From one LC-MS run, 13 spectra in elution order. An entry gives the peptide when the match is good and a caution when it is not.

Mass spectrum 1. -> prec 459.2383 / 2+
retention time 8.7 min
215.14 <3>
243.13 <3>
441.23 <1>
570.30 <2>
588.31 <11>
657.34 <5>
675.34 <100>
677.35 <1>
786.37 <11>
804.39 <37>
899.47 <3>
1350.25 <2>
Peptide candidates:
1. LESEGLNR	high
Formula: C37H64N12O15 | Calculated monoisotopic mass: 916.4614 Da | Backbone bonds with an ion: 3 of 7 | Measured neutral mass: 916.462 Da | Stretches of unproven order: E4-R8
Fragment assignments:
mz,ion
675.34,y6
804.39,y7
588.31,y5
786.37,y7-H2O
657.34,y6-H2O
215.14,a2
243.13,b2
570.30,y5-H2O

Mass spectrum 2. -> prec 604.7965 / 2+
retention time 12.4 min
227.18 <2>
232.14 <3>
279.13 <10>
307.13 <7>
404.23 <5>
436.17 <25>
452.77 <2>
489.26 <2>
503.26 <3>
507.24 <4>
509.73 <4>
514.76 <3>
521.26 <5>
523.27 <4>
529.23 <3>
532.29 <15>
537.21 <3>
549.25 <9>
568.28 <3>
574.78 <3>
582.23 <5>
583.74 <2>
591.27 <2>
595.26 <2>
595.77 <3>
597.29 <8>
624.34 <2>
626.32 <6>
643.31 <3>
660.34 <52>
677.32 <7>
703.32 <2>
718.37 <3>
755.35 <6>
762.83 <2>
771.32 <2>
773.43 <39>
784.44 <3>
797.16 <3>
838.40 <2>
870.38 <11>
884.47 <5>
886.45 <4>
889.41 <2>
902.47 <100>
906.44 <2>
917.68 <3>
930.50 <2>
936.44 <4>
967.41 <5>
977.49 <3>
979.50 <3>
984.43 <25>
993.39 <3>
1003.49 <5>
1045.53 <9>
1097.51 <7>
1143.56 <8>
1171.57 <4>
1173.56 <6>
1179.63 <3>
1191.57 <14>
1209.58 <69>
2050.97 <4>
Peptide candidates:
1. YE[+14.0157]ELQQTAGR	high
Formula: C51H81N15O19 | Calculated monoisotopic mass: 1207.5833 Da | Backbone bonds with an ion: 8 of 9 | Measured neutral mass: 1207.578 Da | Stretches of unproven order: G9-R10
Fragment assignments:
mz,ion
902.47,y8
660.34,y6
773.43,y7
436.17,b3
532.29,y5
279.13,a2
549.25,b4
1045.53,y9
307.13,b2
677.32,b5
404.23,y4
521.26,a4
884.47,y8-H2O
523.27,y9^2
514.76,y9-NH3^2
643.31,y6-NH3
232.14,y2
889.41,b7-NH3
906.44,b7

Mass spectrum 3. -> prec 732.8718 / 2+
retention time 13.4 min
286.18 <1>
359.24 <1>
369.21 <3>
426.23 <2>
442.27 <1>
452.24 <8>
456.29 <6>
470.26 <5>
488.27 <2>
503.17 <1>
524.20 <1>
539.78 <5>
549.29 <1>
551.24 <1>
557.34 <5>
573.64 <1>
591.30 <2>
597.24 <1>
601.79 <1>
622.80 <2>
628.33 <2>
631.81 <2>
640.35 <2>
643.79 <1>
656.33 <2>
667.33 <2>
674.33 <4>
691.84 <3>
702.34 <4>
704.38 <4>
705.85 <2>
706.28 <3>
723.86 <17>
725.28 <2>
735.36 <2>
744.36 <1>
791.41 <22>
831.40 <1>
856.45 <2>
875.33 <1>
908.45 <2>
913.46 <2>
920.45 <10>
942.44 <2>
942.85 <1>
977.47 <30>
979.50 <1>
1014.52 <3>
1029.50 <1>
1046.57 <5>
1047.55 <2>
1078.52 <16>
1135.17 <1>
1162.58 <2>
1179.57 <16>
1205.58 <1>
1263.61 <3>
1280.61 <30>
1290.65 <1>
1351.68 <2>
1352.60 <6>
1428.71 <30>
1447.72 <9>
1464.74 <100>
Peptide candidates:
1. LATTTGQ[+0.9840]SM[+15.9949]TPIAR	very high
Formula: C60H105N17O23S | Calculated monoisotopic mass: 1463.7290 Da | Backbone bonds with an ion: 10 of 13 | Measured neutral mass: 1463.729 Da | Stretches of unproven order: L1-A2, I12-R14
Fragment assignments:
mz,ion
1464.74,prec
1280.61,y12
977.47,y9
791.41,y7
723.86,prec-H2O^2
1078.52,y10
1179.57,y11
920.45,y8
456.29,y4
557.34,y5
470.26,b5-H2O
674.33,b7
704.38,y6
369.21,b4-H2O
1014.52,y10-CH4SO
667.33,y13-H2O^2
631.81,y12-H2O^2
488.27,b5
856.45,y8-CH4SO
359.24,y3

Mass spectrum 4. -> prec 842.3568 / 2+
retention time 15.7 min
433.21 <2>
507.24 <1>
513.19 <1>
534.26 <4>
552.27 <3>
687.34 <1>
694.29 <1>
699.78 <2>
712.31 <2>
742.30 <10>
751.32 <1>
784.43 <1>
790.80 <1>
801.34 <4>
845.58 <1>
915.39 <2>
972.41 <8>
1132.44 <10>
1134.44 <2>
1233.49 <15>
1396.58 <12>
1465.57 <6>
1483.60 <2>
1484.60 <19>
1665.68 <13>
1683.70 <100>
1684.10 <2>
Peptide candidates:
1. SISYTC[+57.0215]GNDYM[+31.9898]AAAK	very low
Measured neutral mass: 1682.699 Da
Fragment assignments:
mz,ion
1683.70,prec
1233.49,y11
742.30,y13^2
1132.44,y10
972.41,y9
1465.57,y13-H2O
801.34,y7
534.26,b5-H2O
552.27,b5
433.21,b4-H2O
915.39,y8
694.29,b6-H2O
751.32,b7-H2O

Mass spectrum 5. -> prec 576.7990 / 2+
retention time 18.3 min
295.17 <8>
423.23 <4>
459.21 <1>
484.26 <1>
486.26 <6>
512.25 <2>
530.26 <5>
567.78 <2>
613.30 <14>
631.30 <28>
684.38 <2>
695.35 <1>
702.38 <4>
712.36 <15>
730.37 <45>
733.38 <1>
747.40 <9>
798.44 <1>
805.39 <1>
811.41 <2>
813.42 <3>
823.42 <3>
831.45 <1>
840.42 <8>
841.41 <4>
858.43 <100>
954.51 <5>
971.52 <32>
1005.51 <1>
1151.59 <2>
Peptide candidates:
1. KADGSATVQLY	very high
Formula: C50H81N13O18 | Calculated monoisotopic mass: 1151.5823 Da | Backbone bonds with an ion: 5 of 10 | Measured neutral mass: 1151.583 Da | Termini: one end was not made by the enzyme | Stretches of unproven order: K1-A6
Fragment assignments:
mz,ion
858.43,b9
730.37,b8
971.52,b10
631.30,b7
712.36,b8-H2O
613.30,b7-H2O
840.42,b9-H2O
486.26,b10^2
530.26,b6
702.38,a8
841.41,b9-NH3
423.23,y3

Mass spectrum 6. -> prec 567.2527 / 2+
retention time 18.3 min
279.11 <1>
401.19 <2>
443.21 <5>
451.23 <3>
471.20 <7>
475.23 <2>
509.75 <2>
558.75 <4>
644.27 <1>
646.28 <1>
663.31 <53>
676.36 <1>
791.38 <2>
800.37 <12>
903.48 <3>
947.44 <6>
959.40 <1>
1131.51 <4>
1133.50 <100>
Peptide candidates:
1. DAFHPDFER	very high
Formula: C51H68N14O16 | Calculated monoisotopic mass: 1132.4938 Da | Backbone bonds with an ion: 5 of 8 | Measured neutral mass: 1132.491 Da | Termini: one end was not made by the enzyme | Stretches of unproven order: D1-A2, P5-D6, F7-E8
Fragment assignments:
mz,ion
1133.50,prec
663.31,y5
800.37,y6
471.20,b4
947.44,y7
443.21,a4
558.75,prec-NH3^2
451.23,y3
646.28,y5-NH3
959.40,b8

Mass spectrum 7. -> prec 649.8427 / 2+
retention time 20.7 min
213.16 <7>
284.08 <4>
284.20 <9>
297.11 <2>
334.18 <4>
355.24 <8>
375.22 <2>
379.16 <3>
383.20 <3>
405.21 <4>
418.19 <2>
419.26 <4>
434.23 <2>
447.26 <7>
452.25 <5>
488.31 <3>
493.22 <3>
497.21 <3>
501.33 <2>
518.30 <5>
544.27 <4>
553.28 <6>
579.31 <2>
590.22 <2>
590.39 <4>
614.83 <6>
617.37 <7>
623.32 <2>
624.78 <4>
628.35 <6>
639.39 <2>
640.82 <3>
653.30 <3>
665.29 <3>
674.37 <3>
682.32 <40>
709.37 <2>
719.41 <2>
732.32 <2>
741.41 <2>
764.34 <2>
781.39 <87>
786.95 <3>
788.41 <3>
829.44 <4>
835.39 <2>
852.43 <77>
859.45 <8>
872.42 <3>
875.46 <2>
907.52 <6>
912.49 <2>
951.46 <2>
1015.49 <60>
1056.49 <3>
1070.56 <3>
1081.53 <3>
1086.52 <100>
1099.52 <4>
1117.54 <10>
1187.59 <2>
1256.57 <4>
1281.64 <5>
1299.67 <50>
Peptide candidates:
1. IVAYAVQ[+0.9840]TNYR	very high
Formula: C59H91N15O18 | Calculated monoisotopic mass: 1297.6667 Da | Backbone bonds with an ion: 6 of 10 | Measured neutral mass: 1297.671 Da | Stretches of unproven order: I1-V2, T8-R11
Fragment assignments:
mz,ion
1086.52,y9
781.39,y6
852.43,y7
1015.49,y8
682.32,y5
284.20,b3
617.37,b6
213.16,b2
447.26,b4
553.28,y4
518.30,b5
334.18,internal VAY
405.21,internal VAYA
665.29,y5-NH3
379.16,internal TNY

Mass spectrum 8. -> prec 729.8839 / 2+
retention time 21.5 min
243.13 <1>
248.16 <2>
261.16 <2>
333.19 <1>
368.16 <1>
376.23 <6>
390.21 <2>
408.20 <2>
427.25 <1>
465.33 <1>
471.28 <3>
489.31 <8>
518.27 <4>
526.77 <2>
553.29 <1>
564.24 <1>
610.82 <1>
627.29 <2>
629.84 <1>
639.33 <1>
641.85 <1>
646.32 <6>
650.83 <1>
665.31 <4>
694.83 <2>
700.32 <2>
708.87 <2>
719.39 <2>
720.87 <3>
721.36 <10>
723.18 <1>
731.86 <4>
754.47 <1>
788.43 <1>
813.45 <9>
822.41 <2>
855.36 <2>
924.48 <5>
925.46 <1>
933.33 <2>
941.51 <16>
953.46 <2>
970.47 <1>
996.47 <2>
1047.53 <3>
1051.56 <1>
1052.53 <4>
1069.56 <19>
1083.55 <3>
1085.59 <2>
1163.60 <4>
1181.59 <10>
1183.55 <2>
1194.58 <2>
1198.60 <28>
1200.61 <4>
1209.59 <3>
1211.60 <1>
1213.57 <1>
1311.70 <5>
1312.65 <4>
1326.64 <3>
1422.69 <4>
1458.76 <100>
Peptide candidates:
1. FLEQQN[-17.0265]QVLQTK	low
2. FLEQQNQ[-17.0265]VLQTK	very low
Measured neutral mass: 1457.753 Da
Fragment assignments (best match):
mz,ion
1458.76,prec
1198.60,y10
1069.56,y9
941.51,y8
721.36,prec-NH3^2
1181.59,y10-NH3
813.45,y7
489.31,y4
376.23,y3
646.32,b5
924.48,y8-NH3
1311.70,y11
518.27,b4
1052.53,y9-NH3
1312.65,b11
1083.55,b9
720.87,prec-H2O^2
248.16,y2
390.21,b3
261.16,b2
1194.58,b10-NH3
526.77,y9-NH3^2
1051.56,y9-H2O
1211.60,b10
970.47,b8
243.13,internal LE

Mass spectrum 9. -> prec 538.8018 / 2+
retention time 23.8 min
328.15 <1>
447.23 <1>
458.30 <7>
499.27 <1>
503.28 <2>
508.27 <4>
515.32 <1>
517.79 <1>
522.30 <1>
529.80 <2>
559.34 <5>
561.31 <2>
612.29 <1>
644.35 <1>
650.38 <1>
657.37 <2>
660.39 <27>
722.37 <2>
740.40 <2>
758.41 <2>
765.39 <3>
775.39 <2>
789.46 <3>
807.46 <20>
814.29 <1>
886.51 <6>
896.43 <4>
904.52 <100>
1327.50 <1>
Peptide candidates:
1. ATPFTTPLTK	very high
Formula: C50H81N11O15 | Calculated monoisotopic mass: 1075.5914 Da | Backbone bonds with an ion: 6 of 9 | Measured neutral mass: 1075.589 Da | Termini: one end was not made by the enzyme | Stretches of unproven order: P7-K10
Fragment assignments:
mz,ion
904.52,y8
660.39,y6
807.46,y7
458.30,y4
886.51,y8-H2O
559.34,y5
789.46,y7-H2O
529.80,prec-H2O^2
503.28,y9^2

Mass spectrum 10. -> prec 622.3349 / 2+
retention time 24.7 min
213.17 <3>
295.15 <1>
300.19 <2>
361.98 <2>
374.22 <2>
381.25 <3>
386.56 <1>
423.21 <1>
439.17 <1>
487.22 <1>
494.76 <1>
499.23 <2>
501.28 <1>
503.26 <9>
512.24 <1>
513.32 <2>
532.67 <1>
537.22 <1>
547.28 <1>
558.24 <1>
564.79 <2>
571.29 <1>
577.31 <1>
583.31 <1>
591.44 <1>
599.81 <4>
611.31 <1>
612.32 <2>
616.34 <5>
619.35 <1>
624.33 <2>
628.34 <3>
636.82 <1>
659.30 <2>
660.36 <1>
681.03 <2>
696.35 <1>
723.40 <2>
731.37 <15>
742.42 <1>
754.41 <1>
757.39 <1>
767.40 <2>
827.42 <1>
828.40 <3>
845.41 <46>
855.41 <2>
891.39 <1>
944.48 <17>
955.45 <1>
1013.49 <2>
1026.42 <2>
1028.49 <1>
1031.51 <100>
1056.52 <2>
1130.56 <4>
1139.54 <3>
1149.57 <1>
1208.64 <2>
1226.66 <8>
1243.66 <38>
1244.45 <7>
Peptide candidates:
1. LVSVNDIQ[+0.9840]GAAR	very high
Formula: C52H90N16O19 | Calculated monoisotopic mass: 1242.6568 Da | Backbone bonds with an ion: 8 of 11 | Measured neutral mass: 1242.655 Da | Stretches of unproven order: G9-R12
Fragment assignments:
mz,ion
1031.51,y10
845.41,y8
1243.66,prec
944.48,y9
731.37,y7
503.26,y5
616.34,y6
1130.56,y11
381.25,b4-H2O
628.34,b6
1013.49,y10-H2O
300.19,b3
723.40,b7-H2O
374.22,y4
611.31,b6-NH3
423.21,y8^2

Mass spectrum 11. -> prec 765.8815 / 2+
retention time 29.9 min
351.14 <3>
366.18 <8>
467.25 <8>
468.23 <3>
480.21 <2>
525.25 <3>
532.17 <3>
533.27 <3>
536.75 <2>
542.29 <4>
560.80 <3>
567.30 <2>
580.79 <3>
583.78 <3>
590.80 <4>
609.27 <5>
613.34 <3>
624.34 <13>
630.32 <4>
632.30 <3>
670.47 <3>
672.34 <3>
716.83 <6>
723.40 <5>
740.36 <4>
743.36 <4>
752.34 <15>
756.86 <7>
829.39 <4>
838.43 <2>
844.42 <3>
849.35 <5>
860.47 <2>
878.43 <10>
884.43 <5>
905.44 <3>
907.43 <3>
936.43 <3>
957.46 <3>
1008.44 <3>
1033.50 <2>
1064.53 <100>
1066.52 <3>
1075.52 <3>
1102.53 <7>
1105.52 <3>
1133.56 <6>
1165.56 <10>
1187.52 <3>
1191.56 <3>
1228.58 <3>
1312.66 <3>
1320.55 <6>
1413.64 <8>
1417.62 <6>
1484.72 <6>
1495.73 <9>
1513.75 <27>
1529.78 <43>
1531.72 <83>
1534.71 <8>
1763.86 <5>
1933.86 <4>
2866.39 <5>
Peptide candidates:
1. AFFTPEDVPGPPEK	moderate
Measured neutral mass: 1529.748 Da
Fragment assignments:
mz,ion
1064.53,y10
624.34,y6
1165.56,y11
366.18,b3
756.86,prec-H2O^2
723.40,y7
1312.66,y12
907.43,b8
838.43,y8

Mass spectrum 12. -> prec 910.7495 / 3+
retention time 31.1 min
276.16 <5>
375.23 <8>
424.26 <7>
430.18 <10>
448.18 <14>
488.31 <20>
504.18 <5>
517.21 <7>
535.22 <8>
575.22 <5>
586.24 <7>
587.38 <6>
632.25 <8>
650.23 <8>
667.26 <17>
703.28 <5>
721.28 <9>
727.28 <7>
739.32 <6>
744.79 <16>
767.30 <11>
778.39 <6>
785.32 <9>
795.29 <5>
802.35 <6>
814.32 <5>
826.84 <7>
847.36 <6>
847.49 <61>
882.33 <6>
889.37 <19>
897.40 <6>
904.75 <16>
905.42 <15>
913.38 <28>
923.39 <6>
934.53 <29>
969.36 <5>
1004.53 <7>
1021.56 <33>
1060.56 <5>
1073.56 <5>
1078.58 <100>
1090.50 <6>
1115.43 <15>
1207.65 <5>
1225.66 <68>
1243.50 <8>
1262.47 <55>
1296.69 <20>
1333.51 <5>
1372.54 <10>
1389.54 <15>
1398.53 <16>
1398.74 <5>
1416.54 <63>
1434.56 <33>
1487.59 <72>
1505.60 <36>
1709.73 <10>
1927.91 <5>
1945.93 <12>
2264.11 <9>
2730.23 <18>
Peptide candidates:
1. C[+71.0371]SSVSSYQSDM[+15.9949]ATAFGSSPYVIVEK	moderate
Measured neutral mass: 2729.227 Da
Fragment assignments:
mz,ion
1078.58,y10
1487.59,b14-H2O
1225.66,y11
1416.54,b13-H2O
847.49,y7
1262.47,b11
1505.60,b14
1021.56,y9
1434.56,b13
934.53,y8
913.38,b8
1296.69,y12
488.31,y4
2730.23,prec
904.75,prec-H2O^3
1115.43,b10
1945.93,y18
767.30,b7-H2O
430.18,b4-H2O
785.32,b7
535.22,b5
375.23,y3
517.21,b5-H2O
424.26,y7^2
1004.53,y9-NH3
587.38,y5
1333.51,b12
1060.56,y10-H2O
1207.65,y11-H2O
1927.91,y18-H2O

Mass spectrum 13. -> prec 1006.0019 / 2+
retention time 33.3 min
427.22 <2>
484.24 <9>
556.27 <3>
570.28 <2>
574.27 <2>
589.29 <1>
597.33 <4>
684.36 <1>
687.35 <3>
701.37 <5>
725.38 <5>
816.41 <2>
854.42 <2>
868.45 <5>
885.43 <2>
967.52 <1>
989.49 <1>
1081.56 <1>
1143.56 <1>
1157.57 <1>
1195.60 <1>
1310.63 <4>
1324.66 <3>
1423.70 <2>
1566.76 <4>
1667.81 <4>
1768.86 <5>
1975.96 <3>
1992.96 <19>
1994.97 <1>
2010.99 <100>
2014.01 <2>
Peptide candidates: unidentified
Measured neutral mass: 2009.989 Da

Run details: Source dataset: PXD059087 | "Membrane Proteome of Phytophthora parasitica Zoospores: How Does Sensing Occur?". The sample under study is from Phytophthora nicotianae. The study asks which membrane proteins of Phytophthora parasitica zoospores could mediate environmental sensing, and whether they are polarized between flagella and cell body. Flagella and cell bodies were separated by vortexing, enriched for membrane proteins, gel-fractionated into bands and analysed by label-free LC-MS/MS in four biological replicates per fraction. The enzyme used for digestion was trypsin. The measurements were made on timsTOF Pro.